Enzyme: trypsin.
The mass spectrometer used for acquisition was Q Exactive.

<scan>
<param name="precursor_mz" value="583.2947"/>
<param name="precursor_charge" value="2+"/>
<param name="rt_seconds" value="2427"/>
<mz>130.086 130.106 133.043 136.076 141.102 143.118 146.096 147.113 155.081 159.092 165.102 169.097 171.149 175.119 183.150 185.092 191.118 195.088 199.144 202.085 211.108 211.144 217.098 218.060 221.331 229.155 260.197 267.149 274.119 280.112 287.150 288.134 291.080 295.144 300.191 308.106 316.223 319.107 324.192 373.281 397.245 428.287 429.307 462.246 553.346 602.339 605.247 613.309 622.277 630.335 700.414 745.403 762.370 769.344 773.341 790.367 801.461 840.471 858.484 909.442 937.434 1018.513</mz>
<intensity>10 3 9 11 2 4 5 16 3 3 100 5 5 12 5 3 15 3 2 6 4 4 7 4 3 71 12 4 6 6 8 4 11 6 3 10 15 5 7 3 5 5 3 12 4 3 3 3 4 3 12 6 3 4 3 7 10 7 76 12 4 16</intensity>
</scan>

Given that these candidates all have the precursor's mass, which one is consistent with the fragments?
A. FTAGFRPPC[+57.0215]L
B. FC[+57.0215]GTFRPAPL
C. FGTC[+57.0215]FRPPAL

B, FC[+57.0215]GTFRPAPL. b and y ions matched in the spectrum: 1 for A, 11 for B and 6 for C.

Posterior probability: 0.99
Interpreted peaks: C(cam) immonium = 133.04, y2-H2O = 211.14, y2 = 229.16, a2 = 280.11, y3 = 300.19, b2 = 308.11, int C[+57.0215]GT = 319.11, y4 = 397.25, int GTFR = 462.25, y5 = 553.35, y6 = 700.41, b6 = 769.34, y7 = 801.46, y8-H2O = 840.47, y8 = 858.48, a8 = 909.44, b8 = 937.43, y9 = 1018.51